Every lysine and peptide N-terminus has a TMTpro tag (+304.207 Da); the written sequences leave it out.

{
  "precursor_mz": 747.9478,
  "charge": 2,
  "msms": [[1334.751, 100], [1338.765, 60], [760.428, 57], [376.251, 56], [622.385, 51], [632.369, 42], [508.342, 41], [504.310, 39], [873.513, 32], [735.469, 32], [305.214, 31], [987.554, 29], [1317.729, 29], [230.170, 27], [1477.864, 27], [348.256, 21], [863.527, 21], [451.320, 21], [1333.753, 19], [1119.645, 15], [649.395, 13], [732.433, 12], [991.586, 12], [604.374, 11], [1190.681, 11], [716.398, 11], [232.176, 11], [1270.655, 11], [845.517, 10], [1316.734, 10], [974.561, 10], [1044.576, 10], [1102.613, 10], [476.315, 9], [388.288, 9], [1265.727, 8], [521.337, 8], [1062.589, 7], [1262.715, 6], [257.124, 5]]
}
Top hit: AQQQLNGK [almost certain]
PTMs: only the fixed ones
Calculated monoisotopic mass: 1493.8811 Da
Matched intensity: 61%
Backbone bonds with an ion: 7 of 7
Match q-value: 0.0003
Protein match: STE20-like serine/threonine-protein kinase (Slk, O54988)
Position in protein: 842-849
Species: Mus musculus
Residues whose order the peaks leave open: none
Identified fragments: 257.124 = int. QQ | 305.214 = tag ion | 348.256 = a1 | 376.251 = b1 | 451.320 = y1 | 476.315 = a2 | 504.310 = b2 | 508.342 = y2 | 604.374 = a3 | 622.385 = y3 | 632.369 = b3 | 732.433 = a4 | 735.469 = y4 | 760.428 = b4 | 845.517 = a5 | 863.527 = y5 | 873.513 = b5 | 974.561 = y6-NH3 | 987.554 = b6 | 991.586 = y6 | 1044.576 = b7 | 1102.613 = y7-NH3 | 1119.645 = y7

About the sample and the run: The sample is from Mus musculus. The sample: strain: C57BL/6J; genotype: wild type; mixed in run: ages 6, 15, 24 and 30 months. Peptides were produced with trypsin as the protease. The spectra were recorded on Orbitrap Fusion Lumos.